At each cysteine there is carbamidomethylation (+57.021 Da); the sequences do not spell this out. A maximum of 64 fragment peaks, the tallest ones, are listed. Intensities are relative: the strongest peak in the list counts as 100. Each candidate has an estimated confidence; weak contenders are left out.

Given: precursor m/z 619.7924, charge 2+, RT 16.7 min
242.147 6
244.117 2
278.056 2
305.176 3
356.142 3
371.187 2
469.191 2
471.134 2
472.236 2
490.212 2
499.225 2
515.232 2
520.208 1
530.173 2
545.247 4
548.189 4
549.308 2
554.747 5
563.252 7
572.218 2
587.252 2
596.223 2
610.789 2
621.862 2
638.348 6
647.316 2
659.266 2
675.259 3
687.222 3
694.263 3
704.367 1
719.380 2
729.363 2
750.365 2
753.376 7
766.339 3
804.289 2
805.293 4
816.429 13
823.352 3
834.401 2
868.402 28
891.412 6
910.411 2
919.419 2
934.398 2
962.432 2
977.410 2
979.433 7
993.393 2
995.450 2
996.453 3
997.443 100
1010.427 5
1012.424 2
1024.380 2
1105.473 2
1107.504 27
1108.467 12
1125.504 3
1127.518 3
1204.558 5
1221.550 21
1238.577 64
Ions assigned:
242.147	b2
305.176	y3
371.187	b3
469.191	b4-NH3
499.225	y9(2+)
554.747	y10-NH3(2+)
563.252	y10(2+)
610.789	precursor-H2O(2+)
638.348	y6
753.376	y7
868.402	y8
934.398	b8
979.433	y9-H2O
997.443	y9
1107.504	y10-H2O
1108.467	y10-NH3
1125.504	y10
1238.577	precursor
Potential peptides:
1) LQEDDSFVASK [0.99]
PTMs: none
Molecular formula: C53H83N13O21
Share of listed intensity explained: 67%
Cleavages seen: 6 of 10
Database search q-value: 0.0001
Cleavage: one end was not made by the enzyme
Stretches of unproven order: S6-V8, A9-K11

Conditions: Species sampled: Periconia digitata. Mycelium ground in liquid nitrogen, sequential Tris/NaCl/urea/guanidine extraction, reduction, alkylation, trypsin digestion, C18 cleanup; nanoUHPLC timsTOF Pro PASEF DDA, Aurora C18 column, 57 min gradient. Conditions of this sample: strain: Y3 (CNCM I-4278); material: mycelium. The proteins had been digested by trypsin. Acquired on timsTOF Pro.